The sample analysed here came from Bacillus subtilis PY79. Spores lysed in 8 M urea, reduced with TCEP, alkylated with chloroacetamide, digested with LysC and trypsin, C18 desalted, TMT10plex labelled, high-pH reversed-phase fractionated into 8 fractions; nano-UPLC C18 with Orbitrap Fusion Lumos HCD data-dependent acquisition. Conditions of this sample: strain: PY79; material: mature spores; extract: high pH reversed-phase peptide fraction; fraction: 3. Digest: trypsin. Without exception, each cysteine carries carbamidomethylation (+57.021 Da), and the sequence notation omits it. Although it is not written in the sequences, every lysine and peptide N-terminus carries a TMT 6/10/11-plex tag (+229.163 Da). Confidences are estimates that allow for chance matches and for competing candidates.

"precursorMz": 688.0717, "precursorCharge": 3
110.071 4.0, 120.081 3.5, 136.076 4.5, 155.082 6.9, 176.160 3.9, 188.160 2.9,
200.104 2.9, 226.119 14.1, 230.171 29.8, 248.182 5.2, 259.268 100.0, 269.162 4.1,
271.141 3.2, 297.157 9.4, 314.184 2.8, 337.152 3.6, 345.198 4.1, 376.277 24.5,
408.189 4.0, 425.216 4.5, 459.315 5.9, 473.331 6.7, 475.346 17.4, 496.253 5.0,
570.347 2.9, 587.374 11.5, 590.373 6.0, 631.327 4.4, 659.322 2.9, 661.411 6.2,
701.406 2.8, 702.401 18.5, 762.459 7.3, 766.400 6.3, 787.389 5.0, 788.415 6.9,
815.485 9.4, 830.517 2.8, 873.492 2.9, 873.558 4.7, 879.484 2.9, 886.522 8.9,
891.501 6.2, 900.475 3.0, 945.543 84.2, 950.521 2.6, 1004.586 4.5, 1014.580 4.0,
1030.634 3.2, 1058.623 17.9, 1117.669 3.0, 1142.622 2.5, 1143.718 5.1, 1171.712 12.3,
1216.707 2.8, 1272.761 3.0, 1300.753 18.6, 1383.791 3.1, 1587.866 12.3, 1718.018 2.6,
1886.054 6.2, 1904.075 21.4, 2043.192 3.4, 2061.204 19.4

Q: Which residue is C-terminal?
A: K = lysine.

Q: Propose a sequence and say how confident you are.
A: DKQDILETADVK 99%

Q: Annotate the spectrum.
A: 945.543 (b4), 230.171 (tag ion), 376.277 (y1), 1300.753 (b7), 1058.623 (b5), 475.346 (y2), 1171.712 (b6), 1587.866 (b10), 762.459 (y5), 661.411 (y4), 891.501 (y6), 590.373 (y3), 1143.718 (a6), 1004.586 (y7), 345.198 (b1), 1030.634 (a5), 1383.791 (b8-H2O), 1117.669 (y8), 1272.761 (a7), 873.492 (y6-H2O), 701.406 (b8^2+), 830.517 (b3), 1718.018 (y11)

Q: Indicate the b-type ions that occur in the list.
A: b1, b3, b4, b5, b6, b7, b8 and b10.

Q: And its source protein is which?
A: Lon protease 1 (lon1, P37945), residues 177 to 188.

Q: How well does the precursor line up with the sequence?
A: Theoretical m/z = 688.0715, thus error = +0.3 ppm.